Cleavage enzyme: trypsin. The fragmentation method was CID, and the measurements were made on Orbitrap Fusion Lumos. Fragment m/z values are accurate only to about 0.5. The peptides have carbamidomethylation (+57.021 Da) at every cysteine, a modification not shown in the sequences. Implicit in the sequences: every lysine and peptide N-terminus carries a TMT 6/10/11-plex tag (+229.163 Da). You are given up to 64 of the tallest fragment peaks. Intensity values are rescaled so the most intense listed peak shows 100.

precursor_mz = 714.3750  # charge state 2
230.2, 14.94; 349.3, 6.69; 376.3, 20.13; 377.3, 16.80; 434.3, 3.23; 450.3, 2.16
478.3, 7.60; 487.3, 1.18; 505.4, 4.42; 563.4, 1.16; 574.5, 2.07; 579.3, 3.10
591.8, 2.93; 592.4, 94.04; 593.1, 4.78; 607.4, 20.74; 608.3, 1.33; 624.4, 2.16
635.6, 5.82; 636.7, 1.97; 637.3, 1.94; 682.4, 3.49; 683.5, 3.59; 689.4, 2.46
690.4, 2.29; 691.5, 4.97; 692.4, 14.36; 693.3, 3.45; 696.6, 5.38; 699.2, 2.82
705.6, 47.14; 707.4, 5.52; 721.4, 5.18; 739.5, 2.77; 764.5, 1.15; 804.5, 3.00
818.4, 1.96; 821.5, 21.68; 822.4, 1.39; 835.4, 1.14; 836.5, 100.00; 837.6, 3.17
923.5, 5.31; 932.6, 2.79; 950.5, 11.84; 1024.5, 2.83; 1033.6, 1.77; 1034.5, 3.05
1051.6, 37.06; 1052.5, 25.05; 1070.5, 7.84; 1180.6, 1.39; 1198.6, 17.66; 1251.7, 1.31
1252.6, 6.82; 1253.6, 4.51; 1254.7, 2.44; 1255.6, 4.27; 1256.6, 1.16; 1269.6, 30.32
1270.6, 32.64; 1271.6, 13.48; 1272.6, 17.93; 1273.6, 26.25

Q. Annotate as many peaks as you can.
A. 349.3: a1; 376.3: y1; 377.3: b1; 450.3: a2; 478.3: b2; 487.3: y2-H2O; 505.4: y2; 574.5: y3-H2O; 579.3: a3; 592.4: y3; 607.4: b3; 608.3: b3 M+1; 689.4: y4-H2O; 705.6: precursor-H2O^2; 707.4: y4; 721.4: b4; 804.5: y5-NH3; 818.4: b5-H2O; 821.5: y5; 822.4: y5 M+1; 836.5: b5; 837.6: b5 M+1; 923.5: b6; 932.6: y6-H2O; 950.5: y6; 1033.6: y7-H2O; 1051.6: y7; 1052.5: b7

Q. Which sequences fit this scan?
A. FTENDSEK (prob. 0.99)

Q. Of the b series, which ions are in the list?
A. b1, b2, b3, b4, b5, b6 and b7.

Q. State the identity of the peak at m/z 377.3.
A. m/z 377.3 is due to b1, that is, the first residue (F), charge 1+.